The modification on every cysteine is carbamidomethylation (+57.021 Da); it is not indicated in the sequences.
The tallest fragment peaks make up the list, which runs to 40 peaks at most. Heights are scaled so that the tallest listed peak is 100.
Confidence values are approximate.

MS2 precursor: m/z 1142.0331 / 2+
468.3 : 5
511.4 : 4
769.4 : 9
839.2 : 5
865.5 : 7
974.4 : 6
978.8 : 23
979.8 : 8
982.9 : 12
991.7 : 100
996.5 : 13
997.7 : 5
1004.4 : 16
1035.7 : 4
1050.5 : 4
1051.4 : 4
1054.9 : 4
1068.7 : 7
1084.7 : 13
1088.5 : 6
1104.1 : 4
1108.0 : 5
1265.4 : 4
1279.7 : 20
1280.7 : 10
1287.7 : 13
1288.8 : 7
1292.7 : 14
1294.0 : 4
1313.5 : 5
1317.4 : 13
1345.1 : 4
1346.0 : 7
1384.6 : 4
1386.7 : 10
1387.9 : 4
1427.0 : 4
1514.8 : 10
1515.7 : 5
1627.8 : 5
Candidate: DWPQELKVGLIGSCTNSSYE (confidence 90%)
Modifications: only the fixed ones; Share of listed intensity explained: 59%; Bonds covered: 8 of 19; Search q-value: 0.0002; Taxon: Schizosaccharomyces pombe
Ions assigned: 991.7 (y18^2) | 1279.7 (b11) | 1004.4 (y9) | 1084.7 (y19^2) | 996.5 (b8) | 1287.7 (y12) | 1386.7 (y13) | 1280.7 (b11 M+1) | 1514.8 (y14) | 769.4 (b6) | 1288.8 (y12 M+1) | 1068.7 (b19^2) | 1515.7 (y14 M+1) | 1627.8 (y15) | 468.3 (y4-17)

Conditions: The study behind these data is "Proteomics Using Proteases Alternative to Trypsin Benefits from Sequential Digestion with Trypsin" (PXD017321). Sample origin: Schizosaccharomyces pombe OY26. Sample conditions: strain: oy26; material: whole cell lysate; extract: in-gel digest with AspN. Digestion enzyme: Asp-N. Acquired on LTQ Orbitrap Elite with CID. Fragment m/z values are accurate only to about 0.5.